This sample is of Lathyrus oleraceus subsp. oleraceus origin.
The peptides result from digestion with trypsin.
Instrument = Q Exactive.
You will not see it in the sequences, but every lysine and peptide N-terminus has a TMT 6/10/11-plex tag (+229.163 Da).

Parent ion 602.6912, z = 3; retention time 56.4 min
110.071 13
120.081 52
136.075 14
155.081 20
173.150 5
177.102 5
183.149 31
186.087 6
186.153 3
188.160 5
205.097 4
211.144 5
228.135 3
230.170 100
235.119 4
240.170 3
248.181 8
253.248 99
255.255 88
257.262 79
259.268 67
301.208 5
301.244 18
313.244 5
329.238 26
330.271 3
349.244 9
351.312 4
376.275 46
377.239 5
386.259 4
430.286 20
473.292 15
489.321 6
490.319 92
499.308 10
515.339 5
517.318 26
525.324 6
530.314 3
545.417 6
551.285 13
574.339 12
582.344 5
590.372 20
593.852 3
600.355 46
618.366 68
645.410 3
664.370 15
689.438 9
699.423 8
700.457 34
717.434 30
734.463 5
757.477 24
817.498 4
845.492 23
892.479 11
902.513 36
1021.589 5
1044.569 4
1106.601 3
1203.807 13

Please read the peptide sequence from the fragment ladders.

The precursor is at m/z 602.6912, its charge is 3+, and its neutral mass is 1805.052 Da.

The y ladder begins at 19.018 (water plus a proton) and is read from the C-terminus:
y1 376.275: +357.257 = K(+229.16)
y2 490.319: +114.044 = N
y4 700.457: +210.138 = possibly L/I + P
y5 757.477: +57.020 = G
The gap from the last y ion to the whole peptide (MH+) is 1048.58, which corresponds to a stretch that the mass alone does not identify

Reading from the N-terminal end, the b series starts at a proton (1.007):
b1 329.238: +328.231 = V with the terminal +229.16
b2 430.286: +101.048 = T
b3 517.318: +87.032 = S
b4 618.366: +101.048 = T
b5 717.434: +99.068 = V
b6 845.492: +128.058 = Q
b7 902.513: +57.021 = G
b9 1106.601: +204.088 = possibly F + G

Across the two ladders, b 902.513 to the complement of y 757.477: 147.08 = F

These singly charged ions give only part of the sequence: VTSTVQGFG<gap 210.138>NK.

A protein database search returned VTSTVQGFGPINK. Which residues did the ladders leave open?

210.138 Da is PI, whose residues add up to 210.137.
Calculated mass 1805.045 Da; observed 1805.052 Da.

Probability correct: 0.99
Annotation:
ion	m/z
y(1)	376.275
y(2)	490.319
y(4)	700.457
y(5)	757.477
b(1)	329.238
b(2)	430.286
b(3)	517.318
b(4)	618.366
b(5)	717.434
b(6)	845.492
b(7)	902.513
b(9)	1106.601
y(2)-NH3	473.292
b(3)-H2O	499.308
b(4)-H2O	600.355
b(5)-H2O	699.423
a(1)	301.244
a(3)	489.321
a(4)	590.372
a(5)	689.438
a(6)	817.498
int. GP	155.081
int. GF-CO	177.102
int. PI-CO	183.149
int. QG	186.087
int. GF	205.097
int. PI	211.144
int. VQ	228.135
Imm-F	120.081
cleaved tag	230.170